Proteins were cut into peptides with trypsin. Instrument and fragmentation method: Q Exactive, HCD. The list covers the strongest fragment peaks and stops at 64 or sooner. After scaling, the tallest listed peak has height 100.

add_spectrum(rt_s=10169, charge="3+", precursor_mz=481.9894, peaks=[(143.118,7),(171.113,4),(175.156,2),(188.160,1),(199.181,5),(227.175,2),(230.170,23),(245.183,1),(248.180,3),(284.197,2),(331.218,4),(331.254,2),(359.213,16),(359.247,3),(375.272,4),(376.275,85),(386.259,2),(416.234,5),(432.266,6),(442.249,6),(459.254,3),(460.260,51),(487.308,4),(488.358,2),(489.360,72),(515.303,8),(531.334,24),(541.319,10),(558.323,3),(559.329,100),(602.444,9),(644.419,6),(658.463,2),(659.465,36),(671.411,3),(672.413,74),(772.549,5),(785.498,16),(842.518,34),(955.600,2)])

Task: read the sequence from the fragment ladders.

Precursor: m/z 481.9894; charge: 3+; neutral mass: 1442.946 Da.

Series: y; read from: C-terminus; start: water plus a proton (19.018):
y1 376.275: +357.257 = K(+229.16)
y2 489.360: +113.085 = L/I
y3 602.444: +113.084 = L/I
y4 659.465: +57.021 = G
y5 772.549: +113.084 = L/I
Last y ion to whole peptide (MH+): 671.40 = a gap (residues unknown)

With a proton (1.007) as the starting point, the b ladder from the N-terminus reads:
b1 359.213: +358.206 = E with the terminal +229.16
b2 460.260: +101.047 = T
b3 559.329: +99.069 = V
b4 672.413: +113.084 = L/I
b5 785.498: +113.085 = L/I
b6 842.518: +57.020 = G
b7 955.600: +113.082 = L/I
MH+ less water exceeds the last b ion by 470.34, corresponding to a gap, perhaps K(+229.16) + L/I

The matched sequence, [+229.1629]-ETVILGLLK[+229.1629], has a theoretical mass of 1442.948 Da. Caveat: nothing in these steps tells L from I.

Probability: 99%
What each peak is:
m/z 143.118: int. LG-CO
m/z 171.113: int. LG
m/z 199.181: int. IL-CO
m/z 227.175: int. IL
m/z 230.170: intact tag
m/z 245.183: y2²⁺
m/z 284.197: int. ILG
m/z 331.218: a1
m/z 359.213: b1
m/z 359.247: y1-NH3
m/z 376.275: y1
m/z 432.266: a2
m/z 442.249: b2-H2O
m/z 460.260: b2
m/z 489.360: y2
m/z 531.334: a3
m/z 541.319: b3-H2O
m/z 559.329: b3
m/z 602.444: y3
m/z 644.419: a4
m/z 659.465: y4
m/z 672.413: b4
m/z 772.549: y5
m/z 785.498: b5
m/z 842.518: b6
m/z 955.600: b7